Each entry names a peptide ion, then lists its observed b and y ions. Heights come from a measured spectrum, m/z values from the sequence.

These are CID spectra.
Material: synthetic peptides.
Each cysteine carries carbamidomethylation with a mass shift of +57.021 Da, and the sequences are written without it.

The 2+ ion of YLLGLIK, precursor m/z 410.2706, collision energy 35
147.11		1 y1,
260.20		2 y2,
272.20		1 y5++,
277.15		39 b2,
328.74		1 y6++,
373.28		1 y3,
390.24		4 b3,
430.30		12 y4,
447.26		1 b4,
543.39		100 y5,
560.34		1 b5,
656.47		7 y6,
673.43		2 b6

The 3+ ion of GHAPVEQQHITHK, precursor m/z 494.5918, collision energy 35
147.11		2 y1,
195.09		42 b2,
231.63		1 b5++,
266.12		41 b3,
284.17		2 y2,
296.15		1 b6++,
318.18		1 y5++,
363.18		1 b4,
382.21		1 y6++,
385.22		8 y3,
424.21		1 b8++,
446.24		4 y7++,
462.25		3 b5,
498.30		1 y4,
510.76		3 y8++,
549.28		6 b10++,
560.30		2 y9++,
591.29		6 b6,
599.80		32 b11++,
608.83		95 y10++,
635.36		39 y5,
644.34		100 y11++,
668.33		15 b12++,
719.35		2 b7,
763.42		1 y6,
847.41		2 b8,
891.48		1 y7,
984.46		1 b9,
1020.52		2 y8,
1097.55		1 b10,
1119.59		1 y9,
1198.60		1 b11

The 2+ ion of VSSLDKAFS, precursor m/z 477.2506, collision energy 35
187.11		30 b2,
253.12		19 y2,
274.14		3 b3,
284.14		1 y5++,
324.16		2 y3,
340.68		1 y6++,
351.20		2 b7++,
384.20		10 y7++,
387.22		7 b4,
424.73		51 b8++,
427.72		6 y8++,
452.25		8 y4,
502.25		6 b5,
567.28		47 y5,
630.35		5 b6,
680.36		21 y6,
701.38		30 b7,
767.39		100 y7,
848.45		58 b8,
854.43		21 y8

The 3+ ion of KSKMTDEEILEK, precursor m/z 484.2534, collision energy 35
147.11		6 y1,
195.12		1 y3++,
216.13		3 b2,
238.14		1 b4++,
251.67		2 y4++,
276.16		7 y2,
316.19		1 y5++,
344.23		1 b3,
346.18		7 b6++,
380.71		2 y6++,
389.24		20 y3,
438.22		2 y7++,
475.22		32 b8++,
475.27		32 b4,
488.75		1 y8++,
502.32		17 y4,
531.76		5 b9++,
554.27		1 y9++,
576.32		5 b5,
588.30		11 b10++,
618.31		11 y10++,
631.37		15 y5,
652.82		20 b11++,
661.83		100 y11++,
691.34		4 b6,
760.41		15 y6,
820.39		3 b7,
875.44		5 y7,
949.43		2 b8,
976.48		3 y8,
1062.51		2 b9,
1107.52		3 y9,
1175.60		1 b10

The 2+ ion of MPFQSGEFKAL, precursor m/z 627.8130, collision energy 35
203.14		4 y2,
229.10		3 b2,
304.18		1 y5++,
331.23		5 y3,
376.17		10 b3,
376.20		10 y7++,
440.23		2 y8++,
478.30		15 y4,
504.23		13 b4,
513.77		7 y9++,
526.75		6 b9++,
562.27		100 b10++,
562.29		100 y10++,
591.26		7 b5,
607.34		6 y5,
648.28		4 b6,
664.37		9 y6,
751.40		21 y7,
777.32		13 b7,
879.46		7 y8,
924.39		20 b8,
1026.53		11 y9,
1052.49		14 b9,
1123.52		8 b10,
1123.58		8 y10

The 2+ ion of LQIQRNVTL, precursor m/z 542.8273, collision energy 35
233.15		35 y2,
242.15		31 b2,
301.68		1 y5++,
320.20		1 b5++,
332.22		1 y3,
355.23		9 b3,
377.22		3 b6++,
422.26		3 y7++,
446.26		5 y4,
477.28		100 b8++,
483.29		4 b4,
486.29		7 y8++,
602.36		13 y5,
639.39		7 b5,
730.42		21 y6,
753.44		5 b6,
843.50		53 y7,
852.51		74 b7,
953.55		4 b8,
971.56		1 y8

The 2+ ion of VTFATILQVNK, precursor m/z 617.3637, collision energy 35
201.12		8 b2,
261.16		25 y2,
301.19		1 y5++,
348.19		6 b3,
360.22		30 y3,
419.23		23 b4,
488.28		100 y4,
517.31		34 y9++,
520.28		16 b5,
567.83		7 y10++,
601.37		85 y5,
633.36		44 b6,
714.45		34 y6,
746.44		52 b7,
815.50		70 y7,
874.50		35 b8,
886.54		27 y8,
973.57		45 b9,
1033.60		51 y9,
1087.61		21 b10,
1134.65		2 y10

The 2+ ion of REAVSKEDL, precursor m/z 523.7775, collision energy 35
247.13		5 y2,
286.15		2 b2,
296.15		1 y5++,
336.20		1 b6++,
357.19		3 b3,
376.17		3 y3,
381.21		1 y7++,
400.72		29 b7++,
445.73		1 y8++,
456.26		27 b4,
458.23		100 b8++,
504.27		3 y4,
543.29		13 b5,
591.30		6 y5,
671.38		33 b6,
690.37		1 y6,
761.40		1 y7,
800.43		10 b7,
890.45		1 y8,
915.45		1 b8

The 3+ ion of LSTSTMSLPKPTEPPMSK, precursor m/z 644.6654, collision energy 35
183.10		1 y3++,
201.12		4 b2,
302.17		1 b3,
344.67		2 y6++,
365.19		1 y3,
389.20		1 b4,
395.19		1 y7++,
443.72		1 y8++,
462.24		1 y4,
490.25		66 b5,
556.29		14 y10++,
559.29		7 y5,
572.31		87 b11++,
612.84		7 y11++,
621.29		6 b6,
656.35		19 y12++,
687.35		1 b13++,
688.33		2 y6,
708.32		1 b7,
721.87		20 y13++,
735.88		2 b14++,
772.40		21 y14++,
784.41		5 b15++,
789.38		3 y7,
815.91		24 y15++,
821.41		3 b8,
866.44		100 y16++,
886.43		4 y8,
893.44		1 b17++,
909.95		26 y17++,
918.46		1 b9,
1014.53		1 y9,
1046.56		1 b10,
1111.58		1 y10,
1143.61		1 b11,
1311.70		1 y12,
1373.70		1 b13

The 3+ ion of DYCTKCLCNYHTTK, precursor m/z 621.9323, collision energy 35
175.11		1 y3++,
248.16		2 y2,
279.10		5 b2,
325.17		1 y5++,
349.21		4 y3,
382.19		1 y6++,
414.65		1 b6++,
439.13		5 b3,
462.21		3 y7++,
471.20		2 b7++,
486.27		9 y4,
518.75		2 y8++,
540.18		2 b4,
551.21		1 b8++,
598.76		6 y9++,
608.23		4 b9++,
649.33		6 y5,
662.81		7 y10++,
668.27		3 b5,
689.76		2 b10++,
713.33		41 y11++,
758.29		6 b11++,
763.37		11 y6,
793.35		100 y12++,
808.82		3 b12++,
828.30		4 b6,
859.34		6 b13++,
874.88		1 y13++,
923.40		7 y7,
941.39		3 b7,
1036.49		2 y8,
1101.42		1 b8,
1196.52		2 y9,
1215.46		1 b9,
1324.61		1 y10,
1378.52		1 b10,
1425.66		1 y11

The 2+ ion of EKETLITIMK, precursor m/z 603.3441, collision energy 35
258.14		14 b2,
278.15		14 y2,
301.16		6 b5++,
303.19		5 y5++,
387.19		16 b3,
391.24		33 y3,
408.23		1 b7++,
410.25		2 y7++,
488.24		12 b4,
492.29		58 y4,
530.29		6 b9++,
538.82		49 y9++,
714.40		11 b6,
718.45		29 y6,
815.45		5 b7,
819.50		53 y7,
928.53		23 b8,
948.54		100 y8,
1059.58		19 b9,
1076.64		6 y9

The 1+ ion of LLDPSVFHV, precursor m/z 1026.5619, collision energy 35
342.20		1 b3,
402.21		11 y3,
439.26		1 b4,
501.28		2 y4,
526.29		3 b5,
588.31		2 y5,
625.36		2 b6,
685.37		100 y6,
772.42		15 b7,
800.39		10 y7,
909.48		48 b8,
913.48		1 y8